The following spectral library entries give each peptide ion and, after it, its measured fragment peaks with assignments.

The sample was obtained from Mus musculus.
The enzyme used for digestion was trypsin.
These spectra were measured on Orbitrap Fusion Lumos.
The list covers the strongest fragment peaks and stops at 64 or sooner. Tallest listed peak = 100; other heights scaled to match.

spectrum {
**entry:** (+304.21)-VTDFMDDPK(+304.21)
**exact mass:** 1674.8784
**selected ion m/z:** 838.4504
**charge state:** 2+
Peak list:
[106.384, 1],[120.082, 3] (Imm-F),[173.151, 3],[179.171, 1],[187.145, 1],[230.172, 21],
[233.181, 3],[244.166, 1],[248.195, 2],[305.217, 20] (whole tag),[319.213, 3],[364.151, 1] (int(TDF)),
[375.234, 1],[376.233, 3],[376.289, 14] (a1),[387.239, 3],[388.290, 4],[392.252, 5],
[393.257, 8],[403.285, 2],[404.285, 23] (b1),[451.323, 10] (y1),[461.312, 1],[505.332, 6] (b2),
[547.371, 3],[548.375, 100] (y2),[602.360, 1],[620.360, 29] (b3),[663.402, 8] (y3),[696.362, 2],
[739.443, 5],[767.433, 10] (b4),[778.430, 4] (y4),[870.474, 2] (a5),[898.466, 5] (b5),[909.473, 3] (y5),
[972.405, 2],[973.422, 2],[974.413, 2],[1013.497, 14] (b6),[1056.545, 4] (y6),[1110.524, 3] (b7-H2O),
[1128.524, 29] (b7),[1272.595, 2],[1503.738, 1],[1519.792, 3],[1520.762, 4],[1521.793, 4]
}
ID confidence: 0.99

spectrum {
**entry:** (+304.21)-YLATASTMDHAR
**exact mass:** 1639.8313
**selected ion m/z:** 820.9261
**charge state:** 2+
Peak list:
[110.072, 16] (Imm-H),[136.079, 3],[158.092, 2] (y1-NH3),[164.216, 2],[175.120, 29] (y1),[204.287, 2],
[209.105, 4] (int(HA)),[230.172, 9],[246.158, 7] (y2),[305.175, 3],[305.216, 10] (whole tag),[345.675, 2],
[348.180, 5],[366.191, 12] (y3-NH3),[383.216, 100] (y3),[435.150, 3],[440.283, 13] (a1),[468.279, 24] (b1),
[481.219, 3] (y4-NH3),[498.255, 2],[581.364, 11] (b2),[643.259, 3],[652.401, 7] (b3),[690.764, 2],
[730.335, 4] (y6),[735.440, 3] (b4-H2O),[753.455, 6] (b4),[811.928, 3] (parent-H2O²⁺),[817.360, 5] (y7),[871.373, 3] (y8-NH3),
[886.363, 3],[888.402, 5] (y8),[911.528, 2] (b6),[989.453, 8] (y9),[994.563, 3] (b7-H2O),[1060.487, 7] (y10),
[1103.537, 4],[1143.622, 3] (b8),[1173.582, 9] (y11),[1258.633, 9] (b9),[1312.615, 3],[1411.698, 6],
[1424.692, 5],[1440.736, 4],[1441.700, 7],[1442.722, 7],[1466.734, 4] (b11),[1467.693, 13],
[1468.710, 14],[1479.710, 9],[1484.743, 27],[1485.728, 58]
}
ID confidence: 0.99

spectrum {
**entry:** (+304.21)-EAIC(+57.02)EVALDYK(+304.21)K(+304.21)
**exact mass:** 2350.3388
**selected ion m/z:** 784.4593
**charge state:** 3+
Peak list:
[101.071, 13],[102.055, 13] (Imm-E),[110.072, 23],[136.076, 11] (Imm-Y),[173.150, 13],[230.171, 100],
[233.182, 16],[290.081, 19] (int(C(+57.02)E)),[294.695, 12],[300.158, 10] (int(EVA)),[305.216, 55] (whole tag),[388.289, 23],
[406.263, 15] (a1),[433.259, 24],[434.259, 73] (b1),[451.322, 94] (y1),[477.304, 11] (a2),[505.295, 88] (b2),
[523.848, 32] (y3²⁺),[588.380, 29],[590.386, 17] (a3),[618.381, 84] (b3),[637.904, 11] (y5²⁺),[639.347, 30],
[673.419, 10] (y6²⁺),[687.402, 14],[724.432, 10],[728.509, 18],[750.419, 14] (a4),[752.432, 53],
[773.467, 29],[778.416, 35] (b4),[865.510, 18],[879.459, 17] (a5),[883.634, 19] (y2),[885.549, 13],
[890.567, 37],[891.574, 47],[892.565, 30],[907.454, 85] (b5),[936.551, 13],[978.521, 11],
[1005.559, 10],[1006.539, 57],[1007.567, 19],[1046.689, 28] (y3),[1051.574, 21],[1077.563, 44] (b7),
[1090.126, 13],[1095.622, 11],[1096.095, 10],[1098.140, 26],[1098.623, 65],[1099.110, 51],
[1119.679, 14],[1122.611, 10],[1161.728, 30] (y4),[1189.720, 10],[1190.682, 27],[1191.712, 20],
[1274.792, 17] (y5),[1305.679, 36] (b9),[1345.841, 27] (y6),[1413.841, 10]
}
ID confidence: 0.99

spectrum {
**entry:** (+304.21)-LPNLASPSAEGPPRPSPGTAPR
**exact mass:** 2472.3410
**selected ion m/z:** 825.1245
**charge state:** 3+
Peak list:
[175.120, 14] (y1),[212.104, 24] (int(PN)),[230.171, 14],[255.147, 14] (y2-NH3),[272.173, 9] (y2),[304.231, 4],
[305.216, 28] (whole tag),[325.189, 15] (int(PNL)),[343.210, 4] (y3),[371.744, 4],[389.303, 4],[390.305, 34] (a1),
[396.228, 5] (int(PNLA)),[418.301, 67] (b1),[451.325, 6],[483.260, 6] (int(PNLAS)),[558.304, 7] (y11-NH3²⁺),[566.817, 5] (y11²⁺),
[595.328, 48] (y12²⁺),[598.333, 8] (y6),[629.397, 15] (b3),[714.490, 4] (a4),[742.485, 7] (b4),[782.419, 32] (y8),
[783.432, 5],[787.408, 12] (y16²⁺),[813.520, 5] (b5),[830.931, 13] (y17²⁺),[866.449, 13] (y18²⁺),[900.552, 6] (b6),
[922.991, 8] (y19²⁺),[971.505, 4] (y20-NH3²⁺),[980.016, 4] (y20²⁺),[1006.523, 7],[1013.538, 6],[1018.542, 7] (y10-NH3),
[1019.551, 10],[1020.019, 14] (y21-NH3²⁺),[1028.539, 100] (y21²⁺),[1033.544, 4],[1085.085, 4],[1115.597, 10] (y11-NH3),
[1122.601, 7],[1123.119, 5],[1129.594, 8],[1137.626, 4],[1138.112, 5],[1144.615, 5],
[1150.129, 3] (b21²⁺),[1150.626, 12],[1151.116, 20],[1156.622, 15],[1159.125, 40],[1159.626, 75],
[1172.622, 12] (y12-NH3),[1189.629, 9],[1190.668, 3],[1274.658, 5],[1301.668, 5] (y13-NH3),[1493.913, 10],
[1494.957, 8],[1513.774, 6],[1556.798, 13] (y16-NH3),[1643.827, 5] (y17-NH3)
}
ID confidence: 0.99